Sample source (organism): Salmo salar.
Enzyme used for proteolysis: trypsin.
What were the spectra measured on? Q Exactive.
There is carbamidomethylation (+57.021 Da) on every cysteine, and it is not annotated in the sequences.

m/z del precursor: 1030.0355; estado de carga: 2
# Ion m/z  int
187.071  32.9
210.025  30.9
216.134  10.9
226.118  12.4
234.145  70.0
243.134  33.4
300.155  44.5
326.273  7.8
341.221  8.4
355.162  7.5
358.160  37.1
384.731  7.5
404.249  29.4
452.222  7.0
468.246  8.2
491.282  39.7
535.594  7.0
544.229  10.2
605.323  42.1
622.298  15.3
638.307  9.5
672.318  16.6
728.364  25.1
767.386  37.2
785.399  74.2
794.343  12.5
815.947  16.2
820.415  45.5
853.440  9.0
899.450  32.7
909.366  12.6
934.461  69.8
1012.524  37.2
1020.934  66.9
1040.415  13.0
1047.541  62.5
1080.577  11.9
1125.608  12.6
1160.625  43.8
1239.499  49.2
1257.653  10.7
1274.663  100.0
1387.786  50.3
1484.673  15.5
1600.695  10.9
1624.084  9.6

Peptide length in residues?
Residue count: 19.

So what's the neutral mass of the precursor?
It is 2058.056 Da, since (m/z − 1.00728) × 2 gives that value.

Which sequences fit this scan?
GELEDKINLLNSQNSGISK
How sure: near certain, 99%

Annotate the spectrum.
b2+ = 187.071, y2-H2O+ = 216.134, y2+ = 234.145, internal EL = 243.134, b3+ = 300.155, internal LED = 358.160, y4+ = 404.249, y5+ = 491.282, b5+ = 544.229, y6+ = 605.323, b6+ = 672.318, b7-H2O+ = 767.386, b7+ = 785.399, y15++ = 815.947, y8+ = 820.415, b8+ = 899.450, y9+ = 934.461, b9+ = 1012.524, y10+ = 1047.541, b10+ = 1125.608, y11+ = 1160.625, y12-NH3+ = 1257.653, y12+ = 1274.663

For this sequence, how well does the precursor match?
The calculated m/z is 1030.0369, so the error is -1.4 ppm.

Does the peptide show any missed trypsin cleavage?
1; cleavage was missed after K6.